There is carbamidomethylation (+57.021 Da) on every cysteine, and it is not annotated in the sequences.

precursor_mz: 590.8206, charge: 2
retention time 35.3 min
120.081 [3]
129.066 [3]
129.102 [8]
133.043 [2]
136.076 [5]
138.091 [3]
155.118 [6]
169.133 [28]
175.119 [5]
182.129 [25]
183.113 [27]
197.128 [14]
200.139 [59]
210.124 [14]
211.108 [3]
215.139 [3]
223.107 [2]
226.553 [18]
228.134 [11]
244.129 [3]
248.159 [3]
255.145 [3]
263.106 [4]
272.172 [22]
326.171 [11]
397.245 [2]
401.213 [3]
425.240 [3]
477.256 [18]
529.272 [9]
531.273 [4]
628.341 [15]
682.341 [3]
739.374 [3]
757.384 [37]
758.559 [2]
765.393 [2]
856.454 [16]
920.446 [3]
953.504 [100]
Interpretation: QVPVEVQEPR
Certainty: near certain, 99%
Other contenders: none found
Calculated mass: 1179.6248 Da
Precursor mass error: +1.6 ppm
Backbone bonds with an ion: 8 of 9
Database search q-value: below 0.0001
Species: Fervidobacterium pennivorans
Neutral mass: 1179.627 Da
Labelled peaks: internal VP-CO 169.133, y1 175.119, internal VP 197.128, a2 200.139, b2-H2O 210.124, b2-NH3 211.108, b2 228.134, y2-NH3 255.145, y2 272.172, internal PVE 326.171, y3 401.213, internal VPVE 425.240, y8^2+ 477.256, y4 529.272, y5 628.341, internal PVEVQE 682.341, y6-H2O 739.374, y6 757.384, y7 856.454, y8 953.504

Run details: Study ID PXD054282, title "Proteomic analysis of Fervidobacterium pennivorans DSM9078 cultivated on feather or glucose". The sample material stems from Fervidobacterium pennivorans DSM 9078. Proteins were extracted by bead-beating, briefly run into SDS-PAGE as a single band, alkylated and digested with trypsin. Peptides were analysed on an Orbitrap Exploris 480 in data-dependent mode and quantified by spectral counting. Proteins were cut into peptides with trypsin. The instrument used was Orbitrap Exploris 480.